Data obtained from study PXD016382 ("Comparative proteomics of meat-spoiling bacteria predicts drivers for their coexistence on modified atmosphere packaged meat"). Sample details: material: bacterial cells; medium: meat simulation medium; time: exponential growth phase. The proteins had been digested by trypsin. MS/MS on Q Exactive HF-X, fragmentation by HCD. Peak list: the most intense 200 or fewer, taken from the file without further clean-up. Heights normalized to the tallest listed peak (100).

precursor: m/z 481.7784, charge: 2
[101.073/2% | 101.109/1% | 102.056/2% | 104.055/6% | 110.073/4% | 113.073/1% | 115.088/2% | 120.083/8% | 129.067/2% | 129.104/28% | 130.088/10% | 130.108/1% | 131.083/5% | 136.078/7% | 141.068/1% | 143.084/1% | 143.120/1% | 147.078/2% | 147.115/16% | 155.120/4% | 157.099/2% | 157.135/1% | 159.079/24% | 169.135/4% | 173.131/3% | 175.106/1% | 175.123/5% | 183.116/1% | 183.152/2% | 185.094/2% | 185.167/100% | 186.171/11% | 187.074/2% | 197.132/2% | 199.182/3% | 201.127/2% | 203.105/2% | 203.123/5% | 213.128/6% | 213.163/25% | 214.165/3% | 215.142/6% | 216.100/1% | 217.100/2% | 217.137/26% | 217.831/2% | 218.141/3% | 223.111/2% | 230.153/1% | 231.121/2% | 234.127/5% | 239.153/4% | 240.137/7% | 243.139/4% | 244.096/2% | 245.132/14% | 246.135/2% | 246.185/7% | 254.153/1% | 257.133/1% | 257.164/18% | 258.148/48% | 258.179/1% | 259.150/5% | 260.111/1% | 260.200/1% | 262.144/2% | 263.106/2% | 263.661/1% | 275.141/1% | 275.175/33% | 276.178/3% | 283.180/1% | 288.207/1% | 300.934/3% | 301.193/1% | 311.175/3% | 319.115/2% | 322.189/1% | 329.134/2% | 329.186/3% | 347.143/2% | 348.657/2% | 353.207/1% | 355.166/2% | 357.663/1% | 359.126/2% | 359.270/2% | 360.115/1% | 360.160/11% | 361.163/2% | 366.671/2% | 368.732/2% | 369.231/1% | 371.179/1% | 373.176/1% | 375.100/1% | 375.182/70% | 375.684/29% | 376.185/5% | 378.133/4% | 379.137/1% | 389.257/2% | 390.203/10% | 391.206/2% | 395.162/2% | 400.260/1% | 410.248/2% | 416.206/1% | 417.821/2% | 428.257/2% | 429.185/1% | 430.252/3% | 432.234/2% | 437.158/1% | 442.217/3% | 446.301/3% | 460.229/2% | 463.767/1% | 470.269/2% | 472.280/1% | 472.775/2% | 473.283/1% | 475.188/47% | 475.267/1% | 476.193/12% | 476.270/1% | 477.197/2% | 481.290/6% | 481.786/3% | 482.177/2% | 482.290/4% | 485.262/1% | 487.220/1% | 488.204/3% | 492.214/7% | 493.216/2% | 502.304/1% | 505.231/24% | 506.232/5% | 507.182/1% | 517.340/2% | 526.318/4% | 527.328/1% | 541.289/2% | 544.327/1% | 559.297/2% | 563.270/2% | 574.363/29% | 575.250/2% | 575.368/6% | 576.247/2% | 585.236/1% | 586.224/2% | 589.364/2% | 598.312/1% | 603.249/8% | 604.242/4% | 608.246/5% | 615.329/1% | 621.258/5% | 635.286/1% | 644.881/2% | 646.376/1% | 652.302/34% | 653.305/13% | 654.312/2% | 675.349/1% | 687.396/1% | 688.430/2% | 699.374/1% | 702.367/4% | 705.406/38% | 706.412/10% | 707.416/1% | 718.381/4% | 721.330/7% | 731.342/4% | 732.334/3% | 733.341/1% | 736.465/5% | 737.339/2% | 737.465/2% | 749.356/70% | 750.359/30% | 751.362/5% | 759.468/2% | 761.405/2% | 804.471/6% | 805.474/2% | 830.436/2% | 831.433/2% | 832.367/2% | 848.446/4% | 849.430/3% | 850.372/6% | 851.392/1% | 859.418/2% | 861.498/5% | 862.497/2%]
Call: TGVMGASIVK
Confidence: 0.99
Also possible: none
Modified residues: none | Calculated monoisotopic mass: 961.5267 Da | Share of listed intensity explained: 23% | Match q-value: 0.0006 | Observed mass: 961.542 Da | Termini: one end was not made by the enzyme | Order taken from the database: none
Peak annotations:
147.115	y1 +K
246.185	y2 +V
359.270	y3 +I
446.301	y4 +S
517.340	y5 +A
574.363	y6 +G
705.406	y7 +M
353.207	y7(2+)
804.471	y8 +V
861.498	y9 +G
159.079	b2 +TG
258.148	b3 +V
129.104	y1-18
130.088	y1-17
687.396	y7-18
141.068	b2-18
240.137	b3-18
371.179	b4-18
131.083	a2
230.153	a3
472.775	prec-18(2+)
216.100	GAS internal
260.111	MGA internal
329.186	GASI internal
347.143	MGAS internal
101.109	Imm-K
104.055	Imm-M
130.108	y1-18+i
259.150	b3+i
575.368	y6+i
706.412	y7+i
707.416	y7+2i
805.474	y8+i
862.497	y9+i